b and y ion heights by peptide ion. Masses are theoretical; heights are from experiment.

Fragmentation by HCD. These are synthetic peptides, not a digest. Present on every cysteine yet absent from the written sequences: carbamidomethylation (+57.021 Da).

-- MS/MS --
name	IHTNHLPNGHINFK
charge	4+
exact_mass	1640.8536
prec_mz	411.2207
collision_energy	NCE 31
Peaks
147.11	0.48 = y_1
251.15	0.87 = b_2
294.18	0.40 = y_2
302.15	0.70 = b_5++
309.50	0.11 = y_8+++
309.83	0.07 = b_8+++
329.69	0.11 = y_5++
347.19	0.05 = y_9+++
352.20	0.11 = b_3
358.20	0.09 = y_6++
358.70	0.09 = b_6++
392.88	0.06 = y_10+++
408.22	0.60 = y_3
415.22	0.18 = y_7++
430.89	0.03 = y_11+++
463.75	1.00 = y_8++
464.24	0.54 = b_8++
464.58	0.03 = y_12+++
466.24	0.35 = b_4
492.75	0.06 = b_9++
510.26	0.04 = y_13+++
520.29	0.12 = y_9++
521.31	0.39 = y_4
561.28	0.06 = b_10++
603.30	0.95 = b_5
658.37	0.17 = y_5
696.36	0.03 = y_12++
715.39	0.32 = y_6
716.38	0.17 = b_6
829.43	0.42 = y_7
926.48	0.29 = y_8
927.48	0.13 = b_8
1391.72	0.02 = y_12

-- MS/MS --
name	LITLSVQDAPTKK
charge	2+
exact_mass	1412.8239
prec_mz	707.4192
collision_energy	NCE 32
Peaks
147.11	0.07 = y_1
227.18	0.65 = b_2
275.21	0.10 = y_2
328.22	0.51 = b_3
376.26	0.04 = y_3
394.22	0.03 = y_7++
441.31	0.03 = b_4
443.75	0.03 = y_8++
473.31	0.62 = y_4
487.27	0.14 = y_9++
528.34	0.03 = b_5
543.81	0.10 = y_10++
544.35	0.46 = y_5
594.34	0.31 = y_11++
650.88	0.07 = y_12++
659.37	0.23 = y_6
787.43	0.34 = y_7
870.49	0.01 = b_8
886.50	0.36 = y_8
973.53	1.00 = y_9
1086.62	0.31 = y_10
1187.66	0.77 = y_11
1300.75	0.01 = y_12

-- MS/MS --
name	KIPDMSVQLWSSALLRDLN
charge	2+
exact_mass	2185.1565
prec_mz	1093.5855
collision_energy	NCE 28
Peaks
242.19	0.10 = b_2
454.27	0.10 = b_4
517.27	0.10 = y_4
630.36	0.03 = y_5
743.44	0.07 = y_6
814.48	0.03 = y_7
899.47	0.07 = b_8
901.51	0.10 = y_8
971.02	0.10 = b_17++
973.00	1.00 = y_17++
988.54	0.23 = y_9
1012.55	0.07 = b_9
1027.56	0.13 = b_18++
1029.54	0.10 = y_18++
1174.62	0.23 = y_10
1287.71	0.10 = y_11
1415.76	0.07 = y_12

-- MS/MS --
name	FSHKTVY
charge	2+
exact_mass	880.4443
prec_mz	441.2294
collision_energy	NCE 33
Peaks
182.08	1.00 = y_1
235.11	0.13 = b_2
281.15	0.08 = y_2
324.18	0.33 = y_5++
350.69	0.08 = b_6++
367.70	0.30 = y_6++
372.17	0.18 = b_3
500.26	0.20 = b_4
510.29	0.22 = y_4
601.31	0.24 = b_5
647.35	0.19 = y_5
700.38	0.08 = b_6
734.38	0.10 = y_6

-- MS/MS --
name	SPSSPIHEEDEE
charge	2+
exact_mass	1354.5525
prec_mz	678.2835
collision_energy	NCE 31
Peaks
148.06	0.70 = y_1
185.09	1.00 = b_2
272.12	0.40 = b_3
359.16	0.19 = b_4
392.13	0.15 = y_3
499.21	0.17 = y_8++
540.24	0.45 = b_10++
604.76	0.36 = b_11++
634.77	0.72 = y_11++
787.27	0.55 = y_6
964.44	0.19 = b_9
997.41	0.74 = y_8
1079.46	0.34 = b_10
1084.44	0.40 = y_9
1171.47	0.70 = y_10
1208.51	0.28 = b_11

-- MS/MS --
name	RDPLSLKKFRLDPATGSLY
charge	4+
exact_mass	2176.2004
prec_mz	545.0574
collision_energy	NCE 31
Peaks
182.08	1.00 = y_1
272.14	0.12 = b_2
295.17	0.10 = y_2
469.79	0.02 = b_8++
482.27	0.01 = b_4
490.62	0.14 = b_12+++
499.28	0.01 = y_13+++
522.98	0.02 = b_13+++
546.65	0.13 = b_14+++
569.30	0.03 = b_5
580.34	0.17 = b_15+++
599.34	0.37 = b_16+++
628.35	0.80 = b_17+++
666.05	0.23 = b_18+++
682.39	0.08 = b_6
735.43	0.29 = b_12++
810.48	0.03 = b_7
819.48	0.08 = b_14++
870.00	0.02 = b_15++
898.51	0.09 = b_16++
942.03	0.18 = b_17++